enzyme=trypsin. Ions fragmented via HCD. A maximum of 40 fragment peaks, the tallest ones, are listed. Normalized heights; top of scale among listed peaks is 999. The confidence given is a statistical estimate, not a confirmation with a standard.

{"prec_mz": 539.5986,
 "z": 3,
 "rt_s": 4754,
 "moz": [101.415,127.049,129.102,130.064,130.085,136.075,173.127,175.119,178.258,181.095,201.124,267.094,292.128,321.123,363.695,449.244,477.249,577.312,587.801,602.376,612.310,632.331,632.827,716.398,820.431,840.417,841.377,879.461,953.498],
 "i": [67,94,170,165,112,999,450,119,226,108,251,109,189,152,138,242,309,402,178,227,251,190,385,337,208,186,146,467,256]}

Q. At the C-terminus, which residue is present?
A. R, that is, arginine.

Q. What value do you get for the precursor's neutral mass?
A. Result 1615.774 Da; calc: (m/z − 1.00728) × 3.

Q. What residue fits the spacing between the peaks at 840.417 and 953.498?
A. The residue matching the gap of 113.081 is leucine or isoleucine (L/I), residue mass 113.084.

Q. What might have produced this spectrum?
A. GDYQTVLDIYHHR
Chance of being right: 99%

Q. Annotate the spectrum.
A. 136.075 [Imm-Y]; 173.127 [internal TV-CO]; 175.119 [y1]; 201.124 [internal TV]; 292.128 [internal YQ]; 449.244 [y3]; 477.249 [y7²⁺]; 577.312 [y9²⁺]; 612.310 [y4]; 632.331 [y10-H2O²⁺]; 632.827 [y10-NH3²⁺]; 840.417 [y6]; 953.498 [y7]

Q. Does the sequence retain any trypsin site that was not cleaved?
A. No site was missed.